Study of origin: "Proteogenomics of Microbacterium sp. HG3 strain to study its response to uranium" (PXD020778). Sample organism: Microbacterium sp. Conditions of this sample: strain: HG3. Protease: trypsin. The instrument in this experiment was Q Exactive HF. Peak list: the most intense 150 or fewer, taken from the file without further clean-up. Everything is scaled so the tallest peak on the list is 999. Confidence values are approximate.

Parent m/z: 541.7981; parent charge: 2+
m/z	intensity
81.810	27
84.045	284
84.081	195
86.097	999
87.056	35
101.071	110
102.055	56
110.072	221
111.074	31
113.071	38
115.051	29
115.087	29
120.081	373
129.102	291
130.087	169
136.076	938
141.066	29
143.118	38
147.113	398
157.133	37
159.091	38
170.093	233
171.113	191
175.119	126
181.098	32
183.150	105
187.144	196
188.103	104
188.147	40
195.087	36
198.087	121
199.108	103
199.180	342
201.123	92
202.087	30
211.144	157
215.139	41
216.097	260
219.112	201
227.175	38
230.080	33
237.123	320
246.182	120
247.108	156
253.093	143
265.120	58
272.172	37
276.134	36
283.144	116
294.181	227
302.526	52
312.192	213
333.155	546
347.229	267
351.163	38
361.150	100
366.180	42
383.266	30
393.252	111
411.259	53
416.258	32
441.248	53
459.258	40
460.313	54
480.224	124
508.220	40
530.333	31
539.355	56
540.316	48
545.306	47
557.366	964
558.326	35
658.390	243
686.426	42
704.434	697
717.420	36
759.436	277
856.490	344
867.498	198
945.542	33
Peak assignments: 84.08 -> immonium K-NH3, 86.10 -> immonium L/I, 87.06 -> a2, 115.05 -> b2, 120.08 -> immonium F, 129.10 -> y1-H2O, 130.09 -> y1-NH3, 136.08 -> immonium Y, 147.11 -> y1, 183.15 -> int. PL-CO, 187.14 -> int. LT-CO, 188.10 -> a3, 188.15 -> int. LT-CO iso1, 198.09 -> b3-H2O, 201.12 -> int. TV, 211.14 -> int. PL, 215.14 -> int. LT, 216.10 -> b3, 237.12 -> int. TY-CO, 246.18 -> y2, 247.11 -> int. TY-H2O, 265.12 -> int. TY, 294.18 -> int. PLT-H2O, 312.19 -> int. PLT, 347.23 -> y3, 361.15 -> b4-H2O, 411.26 -> int. PLTV, 459.26 -> int. FPLT, 460.31 -> y4, 508.22 -> b5-H2O, 539.36 -> y5-H2O, 557.37 -> y5, 686.43 -> y6-H2O, 704.43 -> y6, 867.50 -> y7
Peptide matches:
#1 GGTYFPLTVK, 0.99
Calculated monoisotopic mass: 1081.5808 Da | Backbone bonds with an ion: 8 of 9 | Order not fixed by the main ion series: none